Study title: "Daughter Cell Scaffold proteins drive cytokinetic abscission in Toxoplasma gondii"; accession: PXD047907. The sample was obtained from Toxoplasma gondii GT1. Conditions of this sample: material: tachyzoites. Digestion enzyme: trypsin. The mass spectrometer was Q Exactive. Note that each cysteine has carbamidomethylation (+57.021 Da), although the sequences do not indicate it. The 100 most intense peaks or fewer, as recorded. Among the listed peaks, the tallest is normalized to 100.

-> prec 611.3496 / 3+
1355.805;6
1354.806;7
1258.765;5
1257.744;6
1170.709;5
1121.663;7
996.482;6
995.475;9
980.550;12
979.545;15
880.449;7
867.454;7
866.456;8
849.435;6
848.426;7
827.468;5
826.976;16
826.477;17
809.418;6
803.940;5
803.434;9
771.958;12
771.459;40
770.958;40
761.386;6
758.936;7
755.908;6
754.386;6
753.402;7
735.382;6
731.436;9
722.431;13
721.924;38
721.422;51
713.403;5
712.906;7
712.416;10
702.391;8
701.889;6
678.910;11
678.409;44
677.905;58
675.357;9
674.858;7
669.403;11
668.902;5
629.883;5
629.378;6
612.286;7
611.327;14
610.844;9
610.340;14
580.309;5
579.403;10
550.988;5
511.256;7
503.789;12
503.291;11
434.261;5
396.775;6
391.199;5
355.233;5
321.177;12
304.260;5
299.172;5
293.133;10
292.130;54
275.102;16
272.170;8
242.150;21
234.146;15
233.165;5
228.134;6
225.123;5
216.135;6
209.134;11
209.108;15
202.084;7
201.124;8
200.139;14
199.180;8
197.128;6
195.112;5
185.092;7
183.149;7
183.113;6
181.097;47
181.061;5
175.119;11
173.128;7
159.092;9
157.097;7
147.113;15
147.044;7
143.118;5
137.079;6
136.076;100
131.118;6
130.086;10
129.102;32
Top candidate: YQVSPSGLLRPSLLSSK
Conf.: near certain, 99%
Molecular formula: C82H138N22O25 | Theoretical neutral mass: 1831.0203 Da | Mass error: +3.6 ppm | Share of listed intensity explained: 60% | Cleavages seen: 10 of 16 | Taxon: Toxoplasma gondii | Order not shown by the fragments: Y1-Q2, G7-R10, P11-L13
Identified fragments: 136.076 = Y immonium; 677.905 = y13(2+); 292.130 = b2; 721.422 = y14(2+); 678.409 = y13(2+) iso1; 771.459 = y15(2+) iso1; 770.958 = y15(2+); 721.924 = y14(2+) iso1; 129.102 = y1-H2O; 826.477 = y16-NH3(2+); 275.102 = b2-NH3; 826.976 = y16-NH3(2+) iso1; 147.113 = y1; 234.146 = y2; 200.139 = QV-CO internal; 722.431 = y14(2+) iso2; 771.958 = y15(2+) iso2; 321.177 = y3; 678.910 = y13(2+) iso2; 130.086 = y1-NH3; 712.416 = y14-H2O(2+); 293.133 = b2 iso1; 731.436 = y7; 201.124 = SL internal; 173.128 = SL-CO internal; 185.092 = SP internal; 712.906 = y14-NH3(2+); 1354.806 = y13; 157.097 = SP-CO internal; 216.135 = y2-H2O; 183.113 = SL-H2O internal; 1257.744 = y12; 137.079 = Y immonium iso1; 629.378 = y12(2+); 228.134 = QV internal; 1355.805 = y13 iso1; 434.261 = y4; 713.403 = y14-NH3(2+) iso1; 1170.709 = y11; 629.883 = y12(2+) iso1; 391.199 = b3; 668.902 = y13-H2O(2+)